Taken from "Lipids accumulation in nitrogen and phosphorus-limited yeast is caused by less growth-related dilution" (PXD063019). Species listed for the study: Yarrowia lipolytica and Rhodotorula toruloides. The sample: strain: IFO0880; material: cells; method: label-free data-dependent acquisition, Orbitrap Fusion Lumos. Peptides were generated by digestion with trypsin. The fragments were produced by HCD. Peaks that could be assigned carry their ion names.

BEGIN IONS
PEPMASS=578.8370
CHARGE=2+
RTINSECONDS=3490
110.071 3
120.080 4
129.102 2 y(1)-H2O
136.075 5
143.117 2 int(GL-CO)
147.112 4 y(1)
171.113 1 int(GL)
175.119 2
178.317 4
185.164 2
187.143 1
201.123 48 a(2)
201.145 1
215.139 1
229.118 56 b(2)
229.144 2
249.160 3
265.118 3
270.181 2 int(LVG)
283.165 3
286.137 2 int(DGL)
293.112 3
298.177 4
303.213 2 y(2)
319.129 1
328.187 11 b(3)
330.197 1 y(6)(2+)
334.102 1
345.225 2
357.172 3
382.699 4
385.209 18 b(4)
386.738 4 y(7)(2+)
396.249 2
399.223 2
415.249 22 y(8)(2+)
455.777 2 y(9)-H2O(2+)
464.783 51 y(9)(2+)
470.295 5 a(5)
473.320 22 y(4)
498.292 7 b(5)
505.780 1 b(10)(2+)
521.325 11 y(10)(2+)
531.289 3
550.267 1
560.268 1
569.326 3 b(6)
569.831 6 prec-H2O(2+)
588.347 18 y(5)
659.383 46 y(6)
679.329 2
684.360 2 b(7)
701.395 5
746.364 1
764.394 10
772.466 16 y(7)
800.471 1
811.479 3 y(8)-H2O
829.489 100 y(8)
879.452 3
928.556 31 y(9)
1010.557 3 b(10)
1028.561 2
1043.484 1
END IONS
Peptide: DLVGLADGLRK [0.99]
Chemical formula: C50H89N15O16
Share of listed intensity explained: 85%
Bond coverage: 9 of 10
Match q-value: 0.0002
Order not fixed by the main ion series: G8-L9